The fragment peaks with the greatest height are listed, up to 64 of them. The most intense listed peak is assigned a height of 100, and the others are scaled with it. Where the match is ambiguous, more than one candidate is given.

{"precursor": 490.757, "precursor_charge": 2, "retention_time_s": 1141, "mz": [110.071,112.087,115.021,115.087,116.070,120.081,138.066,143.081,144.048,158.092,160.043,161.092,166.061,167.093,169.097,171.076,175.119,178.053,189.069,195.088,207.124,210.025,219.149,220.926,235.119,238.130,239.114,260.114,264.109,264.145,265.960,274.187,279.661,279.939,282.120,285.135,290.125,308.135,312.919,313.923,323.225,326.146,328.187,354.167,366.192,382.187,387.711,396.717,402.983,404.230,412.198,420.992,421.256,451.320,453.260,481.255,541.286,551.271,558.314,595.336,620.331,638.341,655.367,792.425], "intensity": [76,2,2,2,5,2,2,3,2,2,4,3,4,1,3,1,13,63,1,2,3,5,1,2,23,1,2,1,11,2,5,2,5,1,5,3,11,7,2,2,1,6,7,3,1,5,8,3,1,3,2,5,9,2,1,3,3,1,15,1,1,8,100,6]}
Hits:
  STHPHFVR - 0.99
Mods: none
Elemental formula: C44H65N15O11
Theoretical neutral mass: 979.4988 Da
Intensity explained: 65%
Cleavages seen: 6 of 7
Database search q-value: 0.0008
Fragment annotation: Imm-H 110.071; Imm-R-NH3 112.087; Imm-F 120.081; y1-NH3 158.092; a2 161.092; b2-H2O 171.076; y1 175.119; HP-CO internal 207.124; HP internal 235.119; TH internal 239.114; y2 274.187; y4^2 279.661; HF internal 285.135; b3-H2O 308.135; b3 326.146; y5^2 328.187; b6^2 354.167; PHF internal 382.187; y6^2 396.717; y3-NH3 404.230; y3 421.256; PHFV internal 481.255; y4-NH3 541.286; y4 558.314; y5-NH3 638.341; y5 655.367; y6 792.425

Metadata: Organisms in this study: Acyrthosiphon pisum and Mus musculus. Cleaved with trypsin. Fragmentation technique: HCD.